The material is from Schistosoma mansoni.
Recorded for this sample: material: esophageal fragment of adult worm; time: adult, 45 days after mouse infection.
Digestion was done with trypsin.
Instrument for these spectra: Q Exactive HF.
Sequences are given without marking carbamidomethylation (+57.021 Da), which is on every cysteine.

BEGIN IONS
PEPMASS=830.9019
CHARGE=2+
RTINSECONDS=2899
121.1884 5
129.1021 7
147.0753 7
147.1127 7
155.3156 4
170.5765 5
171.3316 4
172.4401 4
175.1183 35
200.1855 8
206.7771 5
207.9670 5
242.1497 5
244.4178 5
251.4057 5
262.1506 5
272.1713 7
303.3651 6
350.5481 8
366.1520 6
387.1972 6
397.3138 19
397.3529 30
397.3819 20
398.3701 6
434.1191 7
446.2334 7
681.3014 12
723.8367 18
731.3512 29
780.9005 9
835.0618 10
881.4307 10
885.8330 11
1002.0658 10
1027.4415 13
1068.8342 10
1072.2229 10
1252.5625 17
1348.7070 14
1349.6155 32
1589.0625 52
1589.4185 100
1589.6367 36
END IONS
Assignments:
175.12	y_1
387.20	y_3
681.30	y_5
723.84	y_12^2
1252.56	y_10
1349.62	y_11
Possible identities:
1. LTPPNEQSIMYPDR	firm, 99%
PTMs: none
Formula: C72H113N19O24S
Precursor mass error: -2.1 ppm
Bonds covered: 6 of 13
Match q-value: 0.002
Order taken from the database: L1-T2, N5-I9, M10-Y11, P12-D13